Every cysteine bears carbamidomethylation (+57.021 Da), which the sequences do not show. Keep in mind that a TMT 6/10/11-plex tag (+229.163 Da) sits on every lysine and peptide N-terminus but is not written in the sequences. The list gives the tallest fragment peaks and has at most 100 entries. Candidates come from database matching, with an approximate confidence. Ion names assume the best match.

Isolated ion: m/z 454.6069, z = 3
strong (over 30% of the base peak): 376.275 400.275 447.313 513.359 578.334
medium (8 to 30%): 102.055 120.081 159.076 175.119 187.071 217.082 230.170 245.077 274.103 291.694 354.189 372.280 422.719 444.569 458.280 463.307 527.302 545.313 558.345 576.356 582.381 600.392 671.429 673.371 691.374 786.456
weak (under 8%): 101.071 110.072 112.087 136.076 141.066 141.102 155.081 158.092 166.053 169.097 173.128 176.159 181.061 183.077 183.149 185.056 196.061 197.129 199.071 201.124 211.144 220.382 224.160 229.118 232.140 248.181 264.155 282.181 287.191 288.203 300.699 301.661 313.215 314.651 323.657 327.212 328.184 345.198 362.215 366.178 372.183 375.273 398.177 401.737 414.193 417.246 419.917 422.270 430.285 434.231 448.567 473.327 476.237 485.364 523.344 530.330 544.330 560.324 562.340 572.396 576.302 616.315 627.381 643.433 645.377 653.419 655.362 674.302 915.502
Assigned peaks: 102.055 imm. E, 141.066 int. SA-H2O, 159.076 int. SA, 173.128 int. IS-CO, 187.071 int. AD, 201.124 int. IS, 217.082 int. DE-CO, 224.160 y2^2, 230.170 whole tag, 245.077 int. DE, 274.103 int. SAD, 287.191 b1, 372.280 a2, 376.275 y1, 400.275 b2, 430.285 y2-NH3, 447.313 y2, 485.364 a3, 513.359 b3, 558.345 y3-H2O, 572.396 a4, 576.356 y3, 582.381 b4-H2O, 600.392 b4, 643.433 a5, 653.419 b5-H2O, 671.429 b5, 673.371 y4-H2O, 786.456 b6, 915.502 b7
Candidate: GIISADEAK
Probability: 0.99
Molecular formula: C54[13C]8H106N12[15N]2O19
Monoisotopic mass: 1360.7968 Da
Precursor mass error: +1.5 ppm
Intensity explained: 57%
Bonds covered: 8 of 8
Protein match: Chemotaxis protein CheA (E8L03_05850, A0ABX6ND03)
Protein positions: 778-786
Organism: Oceanidesulfovibrio marinus
Observed mass: 1360.799 Da
Residues whose order the peaks leave open: none

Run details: Taxon: Oceanidesulfovibrio marinus. Experimental condition: run type: fraction series; strain: CS1; material: cells. Digestion enzyme: trypsin. The instrument was Q Exactive Plus, and the fragmentation method was HCD.